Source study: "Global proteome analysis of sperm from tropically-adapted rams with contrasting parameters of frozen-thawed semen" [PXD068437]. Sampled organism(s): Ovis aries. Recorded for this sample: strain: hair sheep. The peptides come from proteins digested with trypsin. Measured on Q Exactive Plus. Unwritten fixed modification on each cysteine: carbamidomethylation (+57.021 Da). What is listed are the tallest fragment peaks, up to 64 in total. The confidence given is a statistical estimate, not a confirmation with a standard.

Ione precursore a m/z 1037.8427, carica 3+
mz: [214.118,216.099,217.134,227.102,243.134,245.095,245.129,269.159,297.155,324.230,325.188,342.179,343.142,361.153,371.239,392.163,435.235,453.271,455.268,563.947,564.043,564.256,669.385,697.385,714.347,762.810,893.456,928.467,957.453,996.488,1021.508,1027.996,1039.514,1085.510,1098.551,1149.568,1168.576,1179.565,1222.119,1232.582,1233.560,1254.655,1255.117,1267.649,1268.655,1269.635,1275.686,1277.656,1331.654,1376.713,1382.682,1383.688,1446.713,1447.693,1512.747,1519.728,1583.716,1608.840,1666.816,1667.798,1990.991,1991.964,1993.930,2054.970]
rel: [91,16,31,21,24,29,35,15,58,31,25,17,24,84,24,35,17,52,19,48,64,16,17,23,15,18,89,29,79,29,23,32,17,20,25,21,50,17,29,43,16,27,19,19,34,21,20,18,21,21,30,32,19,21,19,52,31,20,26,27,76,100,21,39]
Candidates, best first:
1. NVM[Oxidation]PFPLLEPLNFHDVFQPFYDM[Oxidation]IR: 90%
Elemental formula: C147H211N33O38S2
Precursor error: +0.9 ppm
Precursor neutral mass: 3110.506 Da
Ions assigned:
m/z 214.12: b2
m/z 893.46: y7-CH4SO
m/z 361.15: b3
m/z 957.45: y7
m/z 1990.99: y16-CH4SO
m/z 297.16: b3-CH4SO
m/z 1519.73: y12-CH4SO
m/z 453.27: int PLLE
m/z 1168.58: y9-CH4SO
m/z 1232.58: y9
m/z 2054.97: y16
m/z 392.16: int M[Oxidation]PF
m/z 1028.00: y16++
m/z 1383.69: y11-CH4SO M+1
m/z 324.23: int PLL
m/z 1583.72: y12
m/z 1382.68: y11-CH4SO
m/z 325.19: int PLN
m/z 371.24: y3-CH4SO
m/z 343.14: b3-H2O
m/z 1021.51: y8-CH4SO
m/z 1331.65: y10
m/z 1085.51: y8
m/z 1267.65: y10-CH4SO
m/z 455.27: int PFPL
m/z 435.24: y3
m/z 342.18: int PFP
m/z 1039.51: b9-H2O